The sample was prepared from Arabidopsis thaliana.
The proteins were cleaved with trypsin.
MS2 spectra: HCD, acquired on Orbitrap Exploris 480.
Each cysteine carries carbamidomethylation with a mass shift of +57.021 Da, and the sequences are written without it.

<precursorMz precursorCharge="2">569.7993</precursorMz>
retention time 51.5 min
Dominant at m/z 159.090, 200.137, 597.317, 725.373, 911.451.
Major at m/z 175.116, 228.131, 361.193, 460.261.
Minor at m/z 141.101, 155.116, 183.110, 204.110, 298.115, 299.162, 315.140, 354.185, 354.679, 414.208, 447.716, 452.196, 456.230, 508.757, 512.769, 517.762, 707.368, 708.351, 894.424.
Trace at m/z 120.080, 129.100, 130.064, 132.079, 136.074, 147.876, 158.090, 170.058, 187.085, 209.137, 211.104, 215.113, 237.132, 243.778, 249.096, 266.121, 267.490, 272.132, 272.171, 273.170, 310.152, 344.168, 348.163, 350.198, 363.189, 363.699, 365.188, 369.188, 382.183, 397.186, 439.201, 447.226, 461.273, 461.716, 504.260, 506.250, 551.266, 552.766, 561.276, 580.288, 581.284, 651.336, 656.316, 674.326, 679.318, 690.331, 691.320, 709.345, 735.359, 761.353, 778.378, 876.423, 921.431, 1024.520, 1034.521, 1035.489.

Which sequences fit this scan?
NLWQHVWR [almost certain, 99%]

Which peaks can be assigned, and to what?
175.12 y1 +R | 361.19 y2 +W | 460.26 y3 +V | 597.32 y4 +H | 299.16 y4(2+) | 725.37 y5 +Q | 363.19 y5(2+) | 911.45 y6 +W | 456.23 y6(2+) | 512.77 y7(2+) +L | 228.13 b2 +NL | 414.21 b3 +W | 679.32 b5 +QH | 158.09 y1-NH3 | 344.17 y2-NH3 | 580.29 y4-NH3 | 708.35 y5-NH3 | 354.68 y5-NH3(2+) | 894.42 y6-NH3 | 447.72 y6-NH3(2+) | 504.26 y7-NH3(2+) | 211.10 b2-NH3 | 200.14 a2 | 561.28 prec-NH3(2+) | 209.14 int. HV-CO | 237.13 int. HV | 266.12 int. QH | 315.14 int. WQ | 365.19 int. QHV | 452.20 int. WQH | 551.27 int. WQHV | 159.09 immonium W

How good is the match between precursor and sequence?
The deviation from the calculated m/z of 569.7989 is +0.7 ppm.

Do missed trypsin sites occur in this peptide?
Missed sites: 0.

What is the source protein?
Two-component response regulator-like APRR3 (APRR3, Q9LVG4), residues 177 to 184 (not unique: other genes encoding it, 13).

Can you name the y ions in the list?
y1, y2, y3, y4, y5, y6 and y7.